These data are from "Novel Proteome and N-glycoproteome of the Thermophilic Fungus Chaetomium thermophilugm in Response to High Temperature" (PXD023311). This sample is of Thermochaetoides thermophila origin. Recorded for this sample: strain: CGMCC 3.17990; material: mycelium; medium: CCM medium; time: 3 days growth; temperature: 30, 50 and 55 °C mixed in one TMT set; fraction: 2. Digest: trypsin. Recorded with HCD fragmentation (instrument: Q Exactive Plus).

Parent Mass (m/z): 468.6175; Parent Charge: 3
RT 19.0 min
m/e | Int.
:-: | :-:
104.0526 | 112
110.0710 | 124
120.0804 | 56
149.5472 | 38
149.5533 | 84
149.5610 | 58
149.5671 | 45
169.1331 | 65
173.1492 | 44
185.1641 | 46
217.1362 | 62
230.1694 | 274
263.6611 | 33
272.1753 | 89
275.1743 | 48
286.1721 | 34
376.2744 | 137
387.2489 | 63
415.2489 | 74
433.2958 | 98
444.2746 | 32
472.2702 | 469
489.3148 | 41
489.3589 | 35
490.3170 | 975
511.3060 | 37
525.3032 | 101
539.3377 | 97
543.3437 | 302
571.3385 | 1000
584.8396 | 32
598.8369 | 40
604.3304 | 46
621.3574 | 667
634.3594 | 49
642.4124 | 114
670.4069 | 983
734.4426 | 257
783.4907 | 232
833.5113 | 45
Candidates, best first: {"[TMT6plex]-GQGVVLM[Carbamidomethyl]GK[TMT6plex]": 0.45}
Peak annotations:
- 571.3385: b4
- 670.4069: b5
- 621.3574: y3
- 472.2702: b3
- 543.3437: a4
- 230.1694: whole tag
- 734.4426: y4
- 783.4907: b6
- 376.2744: y1
- 642.4124: a5
- 104.0526: M immonium
- 433.2958: y2
- 415.2489: b2
- 604.3304: y3-NH3
- 833.5113: y5
- 444.2746: a3